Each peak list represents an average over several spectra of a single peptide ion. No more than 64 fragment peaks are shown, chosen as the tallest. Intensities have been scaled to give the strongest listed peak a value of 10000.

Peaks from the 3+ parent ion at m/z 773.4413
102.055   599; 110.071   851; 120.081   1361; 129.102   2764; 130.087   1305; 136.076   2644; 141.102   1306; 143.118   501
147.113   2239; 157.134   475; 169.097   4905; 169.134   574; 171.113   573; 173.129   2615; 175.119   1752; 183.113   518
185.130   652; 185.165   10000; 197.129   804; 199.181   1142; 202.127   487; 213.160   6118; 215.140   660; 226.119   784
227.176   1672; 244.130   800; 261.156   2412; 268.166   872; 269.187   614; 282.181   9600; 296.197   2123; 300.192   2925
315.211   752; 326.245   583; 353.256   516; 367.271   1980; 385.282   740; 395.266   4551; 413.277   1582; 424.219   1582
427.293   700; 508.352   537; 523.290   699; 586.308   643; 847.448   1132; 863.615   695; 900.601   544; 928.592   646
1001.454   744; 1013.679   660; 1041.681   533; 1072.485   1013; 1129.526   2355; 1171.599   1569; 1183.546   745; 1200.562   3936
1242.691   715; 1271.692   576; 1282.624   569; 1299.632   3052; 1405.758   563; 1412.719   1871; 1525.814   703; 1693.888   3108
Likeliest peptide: VLSLLVPALLVAGAANAAEVYNK + a sodium ion in place of a proton (+21.982 Da) (site open)
Probability: 99%
Other possibilities: -
Protein: Outer membrane porin C (ompC, P06996); Organism: Escherichia coli
Peak identities:
a2: 185.165
b3-H2O: 282.181
b2: 213.160
int(PA): 169.097
b4-H2O: 395.266
y12: 1200.562
y17: 1693.888
y13: 1299.632
b3: 300.192
y1-H2O: 129.102
imm. Y: 136.076
y2: 261.156
y11: 1129.526
y1: 147.113
y14: 1412.719
int(LL): 227.176
b4: 413.277
y3: 424.219
int(PA-CO): 141.102
y1-NH3: 130.087
int(LL-CO): 199.181
y17 2+: 847.448
int(VPA): 268.166
int(VP): 197.129
y2-NH3: 244.130
y12-NH3: 1183.546
a4: 385.282
int(LSLL): 427.293
y4: 523.290
int(AL): 185.130
int(LLV): 326.245
int(VP-CO): 169.134
int(VA): 171.113
b5-H2O: 508.352
int(VA-CO): 143.118
int(AL-CO): 157.134

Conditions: The origin of the sample is Escherichia coli. Fragmentation = HCD.